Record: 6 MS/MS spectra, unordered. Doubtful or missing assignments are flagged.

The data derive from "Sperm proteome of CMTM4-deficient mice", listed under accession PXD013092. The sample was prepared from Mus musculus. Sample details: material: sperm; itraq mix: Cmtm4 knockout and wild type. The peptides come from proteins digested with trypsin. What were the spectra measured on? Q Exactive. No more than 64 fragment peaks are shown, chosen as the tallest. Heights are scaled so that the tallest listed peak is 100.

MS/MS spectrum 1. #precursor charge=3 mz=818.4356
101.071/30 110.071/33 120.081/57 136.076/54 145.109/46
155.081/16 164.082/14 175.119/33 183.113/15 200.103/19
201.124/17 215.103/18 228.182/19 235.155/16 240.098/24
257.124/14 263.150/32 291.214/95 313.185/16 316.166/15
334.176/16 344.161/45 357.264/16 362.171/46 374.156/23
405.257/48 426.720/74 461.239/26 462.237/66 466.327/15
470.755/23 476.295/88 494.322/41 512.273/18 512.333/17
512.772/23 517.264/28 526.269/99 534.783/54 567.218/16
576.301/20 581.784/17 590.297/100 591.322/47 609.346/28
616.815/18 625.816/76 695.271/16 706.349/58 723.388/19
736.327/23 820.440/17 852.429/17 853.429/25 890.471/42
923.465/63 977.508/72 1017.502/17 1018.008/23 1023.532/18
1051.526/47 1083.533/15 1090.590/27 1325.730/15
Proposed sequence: [+144.1021]-LVHN[+0.9840]NEAQQAIISALDDANK[+144.1021], probability 95%; alternatively [+144.1021]-LVHNN[+0.9840]EAQQAIISALDDANK[+144.1021], probability 5%
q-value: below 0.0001
Organism: Mus musculus
Labelled peaks (best match):
101.071/30[Q immonium] 110.071/33[H immonium] 120.081/57[unassigned] 136.076/54[unassigned] 145.109/46[cleaved tag]
155.081/16[unassigned] 164.082/14[unassigned] 175.119/33[unassigned] 183.113/15[internal IS-H2O] 200.103/19[internal AQ]
201.124/17[internal IS] 215.103/18[unassigned] 228.182/19[unassigned] 235.155/16[unassigned] 240.098/24[unassigned]
257.124/14[internal QQ] 263.150/32[unassigned] 291.214/95[y1] 313.185/16[internal QAI] 316.166/15[unassigned]
334.176/16[unassigned] 344.161/45[unassigned] 357.264/16[b2] 362.171/46[unassigned] 374.156/23[unassigned]
405.257/48[y2] 426.720/74[b6^2] 461.239/26[unassigned] 462.237/66[b7^2] 466.327/15[a3]
470.755/23[unassigned] 476.295/88[y3] 494.322/41[b3] 512.273/18[unassigned] 512.333/17[unassigned]
512.772/23[unassigned] 517.264/28[b8-H2O^2] 526.269/99[b8^2] 534.783/54[unassigned] 567.218/16[unassigned]
576.301/20[unassigned] 581.784/17[b9-NH3^2] 590.297/100[b9^2] 591.322/47[y4] 609.346/28[b4]
616.815/18[b10-H2O^2] 625.816/76[b10^2] 695.271/16[unassigned] 706.349/58[y5] 723.388/19[b5]
736.327/23[unassigned] 820.440/17[unassigned] 852.429/17[b6] 853.429/25[unassigned] 890.471/42[y7]
923.465/63[b7] 977.508/72[y8] 1017.502/17[unassigned] 1018.008/23[unassigned] 1023.532/18[a8]
1051.526/47[b8] 1083.533/15[unassigned] 1090.590/27[y9] 1325.730/15[unassigned]

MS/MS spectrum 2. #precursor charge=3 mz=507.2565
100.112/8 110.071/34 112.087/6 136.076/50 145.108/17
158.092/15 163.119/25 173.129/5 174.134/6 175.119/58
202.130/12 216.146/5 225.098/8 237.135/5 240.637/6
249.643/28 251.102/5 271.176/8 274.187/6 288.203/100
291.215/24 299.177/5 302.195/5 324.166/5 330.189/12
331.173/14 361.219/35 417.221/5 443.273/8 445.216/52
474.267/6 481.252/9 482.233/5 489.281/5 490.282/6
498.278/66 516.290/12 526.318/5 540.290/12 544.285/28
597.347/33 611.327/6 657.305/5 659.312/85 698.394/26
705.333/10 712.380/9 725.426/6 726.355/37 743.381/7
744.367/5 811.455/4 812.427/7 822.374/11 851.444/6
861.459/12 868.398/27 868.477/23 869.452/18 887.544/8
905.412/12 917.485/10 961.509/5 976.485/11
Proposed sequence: [+144.1021]-ANN[+0.9840]VDYTVHSVR, probability 50%; alternatively [+144.1021]-AN[+0.9840]NVDYTVHSVR, probability 45%
Organism: Mus musculus
Labelled peaks (best match):
100.112/8[unassigned] 110.071/34[H immonium] 112.087/6[R-NH3 immonium] 136.076/50[Y immonium] 145.108/17[cleaved tag]
158.092/15[y1-NH3] 163.119/25[unassigned] 173.129/5[unassigned] 174.134/6[unassigned] 175.119/58[y1]
202.130/12[unassigned] 216.146/5[b1] 225.098/8[internal HS] 237.135/5[internal VH] 240.637/6[y4-H2O^2]
249.643/28[y4^2] 251.102/5[unassigned] 271.176/8[unassigned] 274.187/6[y2] 288.203/100[unassigned]
291.215/24[unassigned] 299.177/5[y5^2] 302.195/5[a2] 324.166/5[internal VHS] 330.189/12[b2]
331.173/14[unassigned] 361.219/35[y3] 417.221/5[a3] 443.273/8[unassigned] 445.216/52[b3]
474.267/6[unassigned] 481.252/9[y4-NH3] 482.233/5[unassigned] 489.281/5[unassigned] 490.282/6[unassigned]
498.278/66[y4] 516.290/12[a4] 526.318/5[unassigned] 540.290/12[unassigned] 544.285/28[b4]
597.347/33[y5] 611.327/6[unassigned] 657.305/5[unassigned] 659.312/85[b5] 698.394/26[y6]
705.333/10[unassigned] 712.380/9[unassigned] 725.426/6[unassigned] 726.355/37[unassigned] 743.381/7[unassigned]
744.367/5[unassigned] 811.455/4[unassigned] 812.427/7[unassigned] 822.374/11[b6] 851.444/6[unassigned]
861.459/12[y7] 868.398/27[unassigned] 868.477/23[unassigned] 869.452/18[unassigned] 887.544/8[unassigned]
905.412/12[b7-H2O] 917.485/10[unassigned] 961.509/5[unassigned] 976.485/11[y8]

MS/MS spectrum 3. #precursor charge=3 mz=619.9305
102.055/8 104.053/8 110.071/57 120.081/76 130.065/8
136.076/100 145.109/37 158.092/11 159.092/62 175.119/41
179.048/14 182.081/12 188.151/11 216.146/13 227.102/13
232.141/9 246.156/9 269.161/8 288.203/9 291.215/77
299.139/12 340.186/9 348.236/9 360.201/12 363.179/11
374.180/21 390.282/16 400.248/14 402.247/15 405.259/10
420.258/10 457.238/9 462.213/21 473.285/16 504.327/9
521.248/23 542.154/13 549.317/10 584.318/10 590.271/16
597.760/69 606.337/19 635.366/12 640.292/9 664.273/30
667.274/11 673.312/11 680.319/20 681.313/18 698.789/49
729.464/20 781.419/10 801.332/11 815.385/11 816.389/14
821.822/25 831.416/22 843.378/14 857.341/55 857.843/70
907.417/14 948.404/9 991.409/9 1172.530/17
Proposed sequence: [+144.1021]-AMDSDWFAQNYMGR and a sodium ion in place of a proton (+21.982 Da), position not fixed by the fragments, probability 90%
Organism: Mus musculus
Labelled peaks:
102.055/8[unassigned] 104.053/8[M immonium] 110.071/57[unassigned] 120.081/76[F immonium] 130.065/8[unassigned]
136.076/100[Y immonium] 145.109/37[cleaved tag] 158.092/11[y1-NH3] 159.092/62[W immonium] 175.119/41[y1]
179.048/14[unassigned] 182.081/12[unassigned] 188.151/11[a1] 216.146/13[b1] 227.102/13[unassigned]
232.141/9[y2] 246.156/9[unassigned] 269.161/8[unassigned] 288.203/9[unassigned] 291.215/77[unassigned]
299.139/12[unassigned] 340.186/9[unassigned] 348.236/9[unassigned] 360.201/12[unassigned] 363.179/11[y3]
374.180/21[unassigned] 390.282/16[unassigned] 400.248/14[unassigned] 402.247/15[unassigned] 405.259/10[unassigned]
420.258/10[unassigned] 457.238/9[unassigned] 462.213/21[b3] 473.285/16[unassigned] 504.327/9[unassigned]
521.248/23[unassigned] 542.154/13[unassigned] 549.317/10[unassigned] 584.318/10[unassigned] 590.271/16[unassigned]
597.760/69[unassigned] 606.337/19[unassigned] 635.366/12[unassigned] 640.292/9[y5] 664.273/30[unassigned]
667.274/11[unassigned] 673.312/11[unassigned] 680.319/20[unassigned] 681.313/18[unassigned] 698.789/49[y11^2]
729.464/20[unassigned] 781.419/10[unassigned] 801.332/11[unassigned] 815.385/11[unassigned] 816.389/14[unassigned]
821.822/25[y13^2] 831.416/22[unassigned] 843.378/14[unassigned] 857.341/55[unassigned] 857.843/70[unassigned]
907.417/14[unassigned] 948.404/9[unassigned] 991.409/9[unassigned] 1172.530/17[y9]

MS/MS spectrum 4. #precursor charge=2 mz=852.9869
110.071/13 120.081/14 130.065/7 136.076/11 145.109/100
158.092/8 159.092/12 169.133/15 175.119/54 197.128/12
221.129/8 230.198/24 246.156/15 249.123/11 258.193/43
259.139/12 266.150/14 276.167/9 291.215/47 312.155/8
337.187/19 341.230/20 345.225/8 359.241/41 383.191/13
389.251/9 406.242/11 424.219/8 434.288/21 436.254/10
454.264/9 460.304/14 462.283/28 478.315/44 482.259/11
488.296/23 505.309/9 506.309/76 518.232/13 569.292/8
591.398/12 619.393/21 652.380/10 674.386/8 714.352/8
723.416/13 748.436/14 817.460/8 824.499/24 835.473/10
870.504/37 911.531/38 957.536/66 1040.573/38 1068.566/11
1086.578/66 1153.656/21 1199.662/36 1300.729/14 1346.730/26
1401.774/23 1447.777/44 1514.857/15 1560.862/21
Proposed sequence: [+144.1021]-ITFIESPVS[+27.9949]AVITR, probability 85%
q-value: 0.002
Organism: Mus musculus
Labelled peaks:
110.071/13[unassigned] 120.081/14[F immonium] 130.065/7[unassigned] 136.076/11[unassigned] 145.109/100[cleaved tag]
158.092/8[y1-NH3] 159.092/12[unassigned] 169.133/15[internal PV-CO] 175.119/54[y1] 197.128/12[internal PV]
221.129/8[internal TF-CO] 230.198/24[a1] 246.156/15[unassigned] 249.123/11[internal TF] 258.193/43[b1]
259.139/12[y2-NH3] 266.150/14[unassigned] 276.167/9[y2] 291.215/47[unassigned] 312.155/8[internal PVS[+27.9949]]
337.187/19[unassigned] 341.230/20[b2-H2O] 345.225/8[unassigned] 359.241/41[b2] 383.191/13[internal PVS[+27.9949]A]
389.251/9[y3] 406.242/11[unassigned] 424.219/8[unassigned] 434.288/21[unassigned] 436.254/10[unassigned]
454.264/9[unassigned] 460.304/14[unassigned] 462.283/28[unassigned] 478.315/44[a3] 482.259/11[internal PVS[+27.9949]AV]
488.296/23[b3-H2O] 505.309/9[unassigned] 506.309/76[b3] 518.232/13[unassigned] 569.292/8[unassigned]
591.398/12[a4] 619.393/21[b4] 652.380/10[unassigned] 674.386/8[y6] 714.352/8[unassigned]
723.416/13[unassigned] 748.436/14[b5] 817.460/8[b6-H2O] 824.499/24[unassigned] 835.473/10[b6]
870.504/37[y8] 911.531/38[unassigned] 957.536/66[y9] 1040.573/38[unassigned] 1068.566/11[y10-H2O]
1086.578/66[y10] 1153.656/21[unassigned] 1199.662/36[y11] 1300.729/14[unassigned] 1346.730/26[y12]
1401.774/23[unassigned] 1447.777/44[y13] 1514.857/15[unassigned] 1560.862/21[unassigned]

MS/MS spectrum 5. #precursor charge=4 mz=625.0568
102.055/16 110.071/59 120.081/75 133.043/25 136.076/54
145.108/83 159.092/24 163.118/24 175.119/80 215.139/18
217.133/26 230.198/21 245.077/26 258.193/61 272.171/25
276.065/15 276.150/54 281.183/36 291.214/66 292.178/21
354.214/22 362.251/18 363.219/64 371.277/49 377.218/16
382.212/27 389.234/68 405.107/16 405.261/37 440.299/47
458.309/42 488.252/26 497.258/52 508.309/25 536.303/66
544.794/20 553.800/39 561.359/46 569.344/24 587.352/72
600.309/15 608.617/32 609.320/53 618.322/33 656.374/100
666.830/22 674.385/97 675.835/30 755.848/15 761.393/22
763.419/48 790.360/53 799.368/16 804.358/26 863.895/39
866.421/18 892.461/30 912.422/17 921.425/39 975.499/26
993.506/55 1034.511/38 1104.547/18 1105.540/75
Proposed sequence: none found

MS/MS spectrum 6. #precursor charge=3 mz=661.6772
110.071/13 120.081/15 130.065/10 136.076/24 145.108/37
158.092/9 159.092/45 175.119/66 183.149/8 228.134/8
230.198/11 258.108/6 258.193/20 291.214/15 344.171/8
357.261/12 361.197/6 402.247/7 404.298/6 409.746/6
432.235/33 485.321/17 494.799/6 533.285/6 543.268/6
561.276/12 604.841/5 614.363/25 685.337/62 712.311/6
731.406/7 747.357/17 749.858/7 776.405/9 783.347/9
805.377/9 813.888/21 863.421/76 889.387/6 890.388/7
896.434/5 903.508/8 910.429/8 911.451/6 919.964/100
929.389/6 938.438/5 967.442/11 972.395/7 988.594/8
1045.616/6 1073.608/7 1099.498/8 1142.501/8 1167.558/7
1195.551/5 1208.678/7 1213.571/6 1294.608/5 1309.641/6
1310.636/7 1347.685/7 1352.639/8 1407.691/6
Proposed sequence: [+144.1021]-IVQEPLGLGYWEAWR, carrying a sodium ion in place of a proton (+21.982 Da) at an undetermined site, probability 90%
Organism: Mus musculus
Labelled peaks:
110.071/13[unassigned] 120.081/15[unassigned] 130.065/10[unassigned] 136.076/24[Y immonium] 145.108/37[cleaved tag]
158.092/9[y1-NH3] 159.092/45[W immonium] 175.119/66[y1] 183.149/8[unassigned] 228.134/8[internal VQ]
230.198/11[a1] 258.108/6[unassigned] 258.193/20[b1] 291.214/15[unassigned] 344.171/8[y2-NH3]
357.261/12[b2] 361.197/6[y2] 402.247/7[unassigned] 404.298/6[unassigned] 409.746/6[unassigned]
432.235/33[y3] 485.321/17[b3] 494.799/6[unassigned] 533.285/6[unassigned] 543.268/6[y4-H2O]
561.276/12[y4] 604.841/5[unassigned] 614.363/25[unassigned] 685.337/62[unassigned] 712.311/6[unassigned]
731.406/7[unassigned] 747.357/17[y5] 749.858/7[y12^2] 776.405/9[unassigned] 783.347/9[unassigned]
805.377/9[y13-NH3^2] 813.888/21[y13^2] 863.421/76[y14^2] 889.387/6[unassigned] 890.388/7[unassigned]
896.434/5[unassigned] 903.508/8[b7] 910.429/8[y6] 911.451/6[unassigned] 919.964/100[unassigned]
929.389/6[unassigned] 938.438/5[unassigned] 967.442/11[y7] 972.395/7[unassigned] 988.594/8[unassigned]
1045.616/6[a9] 1073.608/7[b9] 1099.498/8[unassigned] 1142.501/8[unassigned] 1167.558/7[unassigned]
1195.551/5[unassigned] 1208.678/7[unassigned] 1213.571/6[unassigned] 1294.608/5[unassigned] 1309.641/6[unassigned]
1310.636/7[unassigned] 1347.685/7[y11] 1352.639/8[unassigned] 1407.691/6[unassigned]